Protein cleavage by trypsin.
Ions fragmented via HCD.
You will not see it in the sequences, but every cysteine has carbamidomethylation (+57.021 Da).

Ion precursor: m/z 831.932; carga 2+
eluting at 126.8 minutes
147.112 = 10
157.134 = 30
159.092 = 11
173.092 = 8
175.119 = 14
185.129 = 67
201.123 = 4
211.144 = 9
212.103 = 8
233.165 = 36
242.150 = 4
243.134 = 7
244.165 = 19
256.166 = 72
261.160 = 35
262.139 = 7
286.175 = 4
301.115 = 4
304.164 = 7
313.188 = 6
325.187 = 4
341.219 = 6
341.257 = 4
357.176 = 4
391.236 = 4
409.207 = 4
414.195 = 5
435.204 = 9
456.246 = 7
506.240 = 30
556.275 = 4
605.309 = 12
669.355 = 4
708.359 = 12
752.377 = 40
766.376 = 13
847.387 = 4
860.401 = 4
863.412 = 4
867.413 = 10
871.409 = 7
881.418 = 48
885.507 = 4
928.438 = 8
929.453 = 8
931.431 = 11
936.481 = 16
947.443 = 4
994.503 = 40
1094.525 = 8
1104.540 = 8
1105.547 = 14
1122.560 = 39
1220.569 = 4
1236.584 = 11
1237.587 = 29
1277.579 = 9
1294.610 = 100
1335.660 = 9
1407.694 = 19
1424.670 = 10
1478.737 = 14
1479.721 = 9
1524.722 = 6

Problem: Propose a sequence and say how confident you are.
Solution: LAALGDQLEFVAMER 0.99

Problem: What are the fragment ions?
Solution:
y1: 175.119
y2: 304.164
y3: 435.204
y4: 506.240
y5: 605.309
y6: 752.377
y7: 881.418
y8: 994.503
y9: 1122.560
y10: 1237.587
y11: 1294.610
y12: 1407.694
y13: 1478.737
b2: 185.129
b3: 256.166
b7: 669.355
y7-18: 863.412
y10-17: 1220.569
y11-17: 1277.579
y14-18^2: 766.376
a2: 157.134
internal QL: 242.150
internal LE: 243.134
internal GDQ: 301.115
internal AALG: 313.188
internal DQL: 357.176

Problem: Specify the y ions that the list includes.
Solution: y1, y2, y3, y4, y5, y6, y7, y8, y9, y10, y11, y12 and y13.

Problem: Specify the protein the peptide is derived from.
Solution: Uncharacterized protein (Bd1593, Q6MMN3, Bdellovibrio bacteriovorus), residues 318 to 332.

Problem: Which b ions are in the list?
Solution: b2, b3 and b7.

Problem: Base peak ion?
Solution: m/z 1294.610 represents y11, namely the last 11 residues (GDQLEFVAMER), charge 1+.